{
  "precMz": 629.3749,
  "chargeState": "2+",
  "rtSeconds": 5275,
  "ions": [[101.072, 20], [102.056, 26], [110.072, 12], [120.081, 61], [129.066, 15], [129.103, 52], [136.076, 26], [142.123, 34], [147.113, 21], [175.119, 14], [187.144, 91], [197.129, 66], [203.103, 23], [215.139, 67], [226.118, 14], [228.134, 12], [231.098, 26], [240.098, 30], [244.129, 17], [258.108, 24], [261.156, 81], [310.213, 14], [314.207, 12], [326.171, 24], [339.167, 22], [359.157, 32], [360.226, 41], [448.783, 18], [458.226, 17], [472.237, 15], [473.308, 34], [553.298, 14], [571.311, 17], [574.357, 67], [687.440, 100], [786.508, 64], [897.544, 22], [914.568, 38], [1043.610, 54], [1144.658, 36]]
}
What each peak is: y1 at 147.113; y5 at 574.357; y6 at 687.440; y8 at 914.568; y9 at 1043.610; b2 at 215.139; b4 at 458.226; b5 at 571.311; y1-18 at 129.103; y8-17 at 897.544; y8-18(2+) at 448.783; b2-18 at 197.129; b3-18 at 326.171; b5-18 at 553.298; a2 at 187.144; NL internal at 228.134; imm E at 102.056
Matches:
1) TLENLLASIRK, probability 90%
Modified residues: none
Formula: C55H100N16O17
Mass error: -7.9 ppm
Share of listed intensity explained: 51%
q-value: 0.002
Source protein: Coiled-coil and C2 domain-containing protein 1A (CC2D1A, Q6P1N0)
Residues: 172-182
Species: Homo sapiens
Measured neutral mass: 1256.735 Da
Residues the ladder does not order: T1-L2, A7-R10

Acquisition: Sample species: Homo sapiens. Experimental condition: material: tumor tissue; clinical group: adamantinomatous craniopharyngioma. The proteins underwent trypsin digestion. The instrument in this experiment was Q Exactive Plus; ions were fragmented by HCD.